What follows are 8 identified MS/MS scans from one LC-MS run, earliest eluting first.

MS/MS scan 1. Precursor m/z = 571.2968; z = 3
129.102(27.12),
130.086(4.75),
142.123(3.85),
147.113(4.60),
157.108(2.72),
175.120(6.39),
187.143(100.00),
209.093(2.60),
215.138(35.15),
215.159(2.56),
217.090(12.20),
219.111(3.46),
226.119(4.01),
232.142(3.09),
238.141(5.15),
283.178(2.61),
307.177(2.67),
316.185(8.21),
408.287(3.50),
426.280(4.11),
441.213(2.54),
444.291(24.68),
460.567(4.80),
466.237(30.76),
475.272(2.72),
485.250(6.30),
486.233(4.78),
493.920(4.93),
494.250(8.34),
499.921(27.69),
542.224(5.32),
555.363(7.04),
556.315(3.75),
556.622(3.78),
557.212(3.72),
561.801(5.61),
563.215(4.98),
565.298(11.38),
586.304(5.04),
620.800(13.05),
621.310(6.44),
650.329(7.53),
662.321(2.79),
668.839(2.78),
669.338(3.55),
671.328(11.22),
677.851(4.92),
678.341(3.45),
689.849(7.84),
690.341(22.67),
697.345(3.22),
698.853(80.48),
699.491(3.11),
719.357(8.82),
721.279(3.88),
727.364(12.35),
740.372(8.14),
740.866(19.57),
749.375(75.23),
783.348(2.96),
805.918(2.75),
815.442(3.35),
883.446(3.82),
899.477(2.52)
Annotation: 175.120 = y1, 232.142 = y2, 475.272 = y4, 238.141 = y4²⁺, 586.304 = y10²⁺, 650.329 = y11²⁺, 698.853 = y12²⁺, 466.237 = y12³⁺, 749.375 = y13²⁺, 499.921 = y13³⁺, 805.918 = y14²⁺, 215.138 = b2, 316.185 = b3, 740.866 = b13²⁺, 157.108 = y1-H2O, 485.250 = y8-NH3²⁺, 689.849 = y12-H2O²⁺, 690.341 = y12-NH3²⁺, 740.372 = y13-H2O²⁺, 187.143 = a2, 565.298 = parent-H2O³⁺, 226.119 = int. PQ
Top hit: TITPQNAPREESRGR, 0.99

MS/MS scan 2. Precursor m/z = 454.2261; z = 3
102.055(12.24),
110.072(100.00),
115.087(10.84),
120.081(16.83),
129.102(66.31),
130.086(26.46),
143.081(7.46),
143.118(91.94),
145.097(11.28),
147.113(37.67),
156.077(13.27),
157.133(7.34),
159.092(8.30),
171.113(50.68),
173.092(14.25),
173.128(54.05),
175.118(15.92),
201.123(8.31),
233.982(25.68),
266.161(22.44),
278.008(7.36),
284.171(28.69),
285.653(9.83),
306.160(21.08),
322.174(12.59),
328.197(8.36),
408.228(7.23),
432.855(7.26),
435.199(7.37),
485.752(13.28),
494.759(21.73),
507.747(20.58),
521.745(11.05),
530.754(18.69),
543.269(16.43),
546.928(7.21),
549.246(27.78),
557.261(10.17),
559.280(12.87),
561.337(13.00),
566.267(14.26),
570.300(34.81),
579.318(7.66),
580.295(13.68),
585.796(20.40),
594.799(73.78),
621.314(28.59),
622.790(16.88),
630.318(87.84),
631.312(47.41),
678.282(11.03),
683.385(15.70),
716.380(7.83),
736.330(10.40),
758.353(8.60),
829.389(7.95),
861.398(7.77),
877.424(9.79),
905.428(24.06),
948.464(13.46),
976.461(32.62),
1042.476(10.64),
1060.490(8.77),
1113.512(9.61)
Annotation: 175.118 = y1, 306.160 = y2, 435.199 = y3, 549.246 = y4, 678.282 = y5, 631.312 = y10²⁺, 570.300 = b5, 285.653 = b5²⁺, 683.385 = b6, 622.790 = y10-NH3²⁺, 102.055 = imm(E)
Top hit: VQRADLENEMR, 0.90

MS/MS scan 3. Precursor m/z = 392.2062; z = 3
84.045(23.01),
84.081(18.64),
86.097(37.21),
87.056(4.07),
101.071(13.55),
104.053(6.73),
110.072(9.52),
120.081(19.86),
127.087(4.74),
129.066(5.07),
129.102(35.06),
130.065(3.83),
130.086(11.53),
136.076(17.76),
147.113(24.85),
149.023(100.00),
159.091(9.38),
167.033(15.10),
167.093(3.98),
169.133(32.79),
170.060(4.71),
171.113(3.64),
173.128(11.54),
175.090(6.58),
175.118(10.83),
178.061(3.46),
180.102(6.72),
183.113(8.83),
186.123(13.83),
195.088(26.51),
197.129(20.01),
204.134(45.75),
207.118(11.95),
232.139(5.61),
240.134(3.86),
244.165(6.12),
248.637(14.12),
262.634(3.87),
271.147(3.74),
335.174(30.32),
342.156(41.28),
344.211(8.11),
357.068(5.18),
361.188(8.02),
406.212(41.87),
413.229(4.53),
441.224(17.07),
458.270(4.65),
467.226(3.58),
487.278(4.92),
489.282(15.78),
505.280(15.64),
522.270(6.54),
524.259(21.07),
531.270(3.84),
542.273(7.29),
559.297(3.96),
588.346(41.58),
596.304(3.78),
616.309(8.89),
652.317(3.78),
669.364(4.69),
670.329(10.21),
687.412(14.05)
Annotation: 147.113 = y1, 204.134 = y2, 335.174 = y3, 406.212 = y4, 505.280 = y5, 559.297 = y10²⁺, 195.088 = b2, 342.156 = b3, 441.224 = b4, 542.273 = b5, 670.329 = b6, 129.102 = y1-H2O, 130.086 = y1-NH3, 186.123 = y2-H2O, 616.309 = y6-NH3, 524.259 = b5-H2O, 262.634 = b5-H2O²⁺, 652.317 = b6-H2O, 167.093 = a2, 413.229 = a4, 84.045 = imm(Q-NH3), 84.081 = imm(K-NH3), 101.071 = imm(Q), 104.053 = imm(M), 110.072 = imm(H), 120.081 = imm(F)
Top hit: GHFVTQVAMGK, 0.99

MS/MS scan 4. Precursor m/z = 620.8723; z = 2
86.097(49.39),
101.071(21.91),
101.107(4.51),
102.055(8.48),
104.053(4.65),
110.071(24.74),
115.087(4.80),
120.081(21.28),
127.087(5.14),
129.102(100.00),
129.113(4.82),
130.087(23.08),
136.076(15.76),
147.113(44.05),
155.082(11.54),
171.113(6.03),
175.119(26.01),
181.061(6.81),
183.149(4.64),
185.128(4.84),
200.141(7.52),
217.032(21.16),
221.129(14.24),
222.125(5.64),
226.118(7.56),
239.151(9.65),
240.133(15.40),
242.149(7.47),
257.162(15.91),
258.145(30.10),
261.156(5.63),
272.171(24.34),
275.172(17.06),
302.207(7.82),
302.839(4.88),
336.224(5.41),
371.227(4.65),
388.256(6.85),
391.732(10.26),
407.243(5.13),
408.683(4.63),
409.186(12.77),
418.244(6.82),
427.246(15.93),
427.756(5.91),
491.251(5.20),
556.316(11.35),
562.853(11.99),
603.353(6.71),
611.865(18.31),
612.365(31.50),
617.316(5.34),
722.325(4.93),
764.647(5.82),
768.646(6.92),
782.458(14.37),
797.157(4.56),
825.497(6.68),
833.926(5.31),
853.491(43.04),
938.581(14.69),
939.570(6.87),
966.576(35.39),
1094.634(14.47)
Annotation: 147.113 = y1, 275.172 = y2, 388.256 = y3, 782.458 = b7, 391.732 = b7²⁺, 853.491 = b8, 427.246 = b8²⁺, 966.576 = b9, 1094.634 = b10, 129.102 = y1-H2O, 130.087 = y1-NH3, 257.162 = y2-H2O, 258.145 = y2-NH3, 371.227 = y3-NH3, 418.244 = b8-H2O²⁺, 101.071 = a1, 825.497 = a8, 938.581 = a9, 611.865 = parent-H2O²⁺, 612.365 = parent-NH3²⁺, 185.128 = int. LA, 242.149 = int. LQ, 86.097 = imm(L/I), 101.107 = imm(K), 102.055 = imm(E), 129.113 = imm(R)
Top hit: QARELLAALQK, 0.90

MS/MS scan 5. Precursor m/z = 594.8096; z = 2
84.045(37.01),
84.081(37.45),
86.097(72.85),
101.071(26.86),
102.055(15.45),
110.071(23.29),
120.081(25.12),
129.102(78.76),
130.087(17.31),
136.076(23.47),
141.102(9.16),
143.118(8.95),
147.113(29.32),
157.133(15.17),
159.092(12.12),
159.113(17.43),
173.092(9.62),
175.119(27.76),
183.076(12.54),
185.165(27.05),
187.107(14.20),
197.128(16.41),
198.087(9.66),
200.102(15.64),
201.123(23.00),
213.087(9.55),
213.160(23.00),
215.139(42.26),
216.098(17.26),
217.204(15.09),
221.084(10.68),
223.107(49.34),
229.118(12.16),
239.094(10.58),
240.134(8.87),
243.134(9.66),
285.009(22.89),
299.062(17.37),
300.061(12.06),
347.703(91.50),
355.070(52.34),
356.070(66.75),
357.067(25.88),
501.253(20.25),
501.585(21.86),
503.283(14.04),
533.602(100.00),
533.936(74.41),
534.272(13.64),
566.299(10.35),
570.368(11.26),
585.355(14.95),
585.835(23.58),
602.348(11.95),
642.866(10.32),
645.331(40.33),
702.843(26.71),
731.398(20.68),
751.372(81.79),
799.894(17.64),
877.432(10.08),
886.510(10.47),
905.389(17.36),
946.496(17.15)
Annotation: 147.113 = y1, 503.283 = y4, 602.348 = y5, 731.398 = y6, 946.496 = y8, 243.134 = b2, 129.102 = y1-H2O, 130.087 = y1-NH3, 102.055 = a1, 215.139 = a2, 84.045 = imm(E-H2O), 84.081 = imm(K-NH3), 86.097 = imm(L/I), 101.071 = imm(Q)
Top hit: ELSQEVENLK, 0.90

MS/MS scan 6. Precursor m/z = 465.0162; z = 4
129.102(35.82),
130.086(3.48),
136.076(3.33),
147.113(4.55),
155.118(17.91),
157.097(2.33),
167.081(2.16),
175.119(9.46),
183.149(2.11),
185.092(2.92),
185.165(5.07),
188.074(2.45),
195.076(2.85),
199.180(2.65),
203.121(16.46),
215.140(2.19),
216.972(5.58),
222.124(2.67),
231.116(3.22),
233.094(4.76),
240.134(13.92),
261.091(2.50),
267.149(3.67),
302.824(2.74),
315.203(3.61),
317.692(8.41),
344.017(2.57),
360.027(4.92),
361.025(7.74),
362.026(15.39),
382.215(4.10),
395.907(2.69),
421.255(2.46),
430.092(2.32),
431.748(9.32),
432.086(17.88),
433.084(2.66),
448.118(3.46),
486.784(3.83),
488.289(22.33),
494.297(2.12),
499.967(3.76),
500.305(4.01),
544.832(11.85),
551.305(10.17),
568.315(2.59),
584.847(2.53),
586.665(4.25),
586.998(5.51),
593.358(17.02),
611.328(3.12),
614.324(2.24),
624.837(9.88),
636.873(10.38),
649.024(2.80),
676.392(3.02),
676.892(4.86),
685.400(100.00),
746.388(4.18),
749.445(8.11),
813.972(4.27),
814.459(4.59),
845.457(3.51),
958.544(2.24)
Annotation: 175.119 = y1, 421.255 = y3, 382.215 = y6²⁺, 431.748 = y7²⁺, 488.289 = y8²⁺, 544.832 = y9²⁺, 593.358 = y10²⁺, 395.907 = y10³⁺, 636.873 = y11²⁺, 685.400 = y12²⁺, 749.445 = y13²⁺, 499.967 = y13³⁺, 813.972 = y14²⁺, 586.665 = y15³⁺, 231.116 = b2, 746.388 = y6-NH3, 845.457 = y7-NH3, 958.544 = y8-NH3, 584.847 = y10-NH3²⁺, 676.392 = y12-H2O²⁺, 676.892 = y12-NH3²⁺, 203.121 = a2, 129.102 = int. VG-CO, 157.097 = int. VG, 167.081 = int. PS-H2O, 185.092 = int. PS, 233.094 = int. ME-CO, 261.091 = int. ME, 500.305 = y13³⁺ M+1, 586.998 = y15³⁺ M+1
Top hit: VMEKPSPLLVGREFVR, 0.99

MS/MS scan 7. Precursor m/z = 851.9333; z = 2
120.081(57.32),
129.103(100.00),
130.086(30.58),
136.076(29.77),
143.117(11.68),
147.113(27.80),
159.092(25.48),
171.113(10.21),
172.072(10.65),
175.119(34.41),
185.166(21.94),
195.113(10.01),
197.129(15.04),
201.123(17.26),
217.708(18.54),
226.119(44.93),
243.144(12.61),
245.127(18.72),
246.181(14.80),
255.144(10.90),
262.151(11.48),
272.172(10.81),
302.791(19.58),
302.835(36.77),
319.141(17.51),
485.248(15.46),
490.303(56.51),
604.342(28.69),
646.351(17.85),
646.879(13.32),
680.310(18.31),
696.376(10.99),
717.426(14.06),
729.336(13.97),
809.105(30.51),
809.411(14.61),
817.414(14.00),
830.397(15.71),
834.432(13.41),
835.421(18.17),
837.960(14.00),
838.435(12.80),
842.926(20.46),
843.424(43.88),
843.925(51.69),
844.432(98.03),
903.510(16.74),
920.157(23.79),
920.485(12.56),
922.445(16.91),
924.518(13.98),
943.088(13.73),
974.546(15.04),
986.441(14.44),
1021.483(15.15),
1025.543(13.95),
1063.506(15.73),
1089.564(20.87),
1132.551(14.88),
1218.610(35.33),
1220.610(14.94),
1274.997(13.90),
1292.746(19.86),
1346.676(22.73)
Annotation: 147.113 = y1, 246.181 = y2, 490.303 = y4, 604.342 = y5, 717.426 = y6, 903.510 = y7, 974.546 = y8, 1089.564 = y9, 1218.610 = y10, 1346.676 = y11, 485.248 = b5, 986.441 = b9, 729.336 = b13²⁺, 129.103 = y1-H2O, 130.086 = y1-NH3, 842.926 = parent-H2O²⁺, 843.424 = parent-NH3²⁺, 120.081 = imm(F), 159.092 = imm(W), 843.925 = parent-NH3²⁺ M+1, 844.432 = parent-NH3²⁺ M+2
Top hit: GGNKQEDAWINPFVK, 0.98

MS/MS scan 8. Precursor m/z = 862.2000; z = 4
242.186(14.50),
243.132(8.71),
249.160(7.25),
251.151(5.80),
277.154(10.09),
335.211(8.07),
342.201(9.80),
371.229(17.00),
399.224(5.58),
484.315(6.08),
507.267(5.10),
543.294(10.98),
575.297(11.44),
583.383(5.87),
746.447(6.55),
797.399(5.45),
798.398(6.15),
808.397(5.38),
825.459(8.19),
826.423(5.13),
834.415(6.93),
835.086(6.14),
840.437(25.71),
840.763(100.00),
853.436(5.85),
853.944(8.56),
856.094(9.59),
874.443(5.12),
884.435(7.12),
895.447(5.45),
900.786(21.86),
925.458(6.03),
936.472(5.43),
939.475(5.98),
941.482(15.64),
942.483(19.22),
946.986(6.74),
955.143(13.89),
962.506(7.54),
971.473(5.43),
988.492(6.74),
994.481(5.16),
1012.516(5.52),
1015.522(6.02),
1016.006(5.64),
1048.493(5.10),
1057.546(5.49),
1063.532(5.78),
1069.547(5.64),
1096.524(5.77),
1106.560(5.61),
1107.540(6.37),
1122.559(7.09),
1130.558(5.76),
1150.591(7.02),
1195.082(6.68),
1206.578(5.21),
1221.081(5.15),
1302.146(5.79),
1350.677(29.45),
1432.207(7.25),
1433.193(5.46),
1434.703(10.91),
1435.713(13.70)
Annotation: 825.459 = y6, 962.506 = y7, 1150.591 = y9, 797.399 = y13²⁺, 853.944 = y14²⁺, 946.986 = y15²⁺, 1015.522 = y16²⁺, 1130.558 = y18²⁺, 1195.082 = y19²⁺, 1302.146 = y21²⁺, 1350.677 = y22²⁺, 900.786 = y22³⁺, 1432.207 = y23²⁺, 955.143 = y23³⁺, 242.186 = b2, 371.229 = b3, 484.315 = b4, 583.383 = b5, 746.447 = b6, 874.443 = b22³⁺, 936.472 = b23³⁺, 342.201 = int. EIV
Top hit: LKEIVYPTIEETHWLSNLESTHWLEHIK, 0.99

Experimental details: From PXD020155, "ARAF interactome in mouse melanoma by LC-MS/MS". The sample was taken from Mus musculus. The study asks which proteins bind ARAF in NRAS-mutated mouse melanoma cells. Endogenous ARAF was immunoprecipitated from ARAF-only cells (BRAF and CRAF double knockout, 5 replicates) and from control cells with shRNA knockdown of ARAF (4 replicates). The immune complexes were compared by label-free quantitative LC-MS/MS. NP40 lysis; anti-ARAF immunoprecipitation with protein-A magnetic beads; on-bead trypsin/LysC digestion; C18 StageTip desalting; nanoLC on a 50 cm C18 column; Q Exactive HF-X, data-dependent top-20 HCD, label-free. Experimental condition: strain: NRAS-mutated mouse melanoma cells; material: cultured melanoma cells; medium: HAM F-12 with 10% fetal bovine serum; extract: anti-ARAF immunoprecipitation, on-bead tryptic digest. Protein cleavage by trypsin. MS2 spectra: HCD, acquired on Q Exactive HF-X.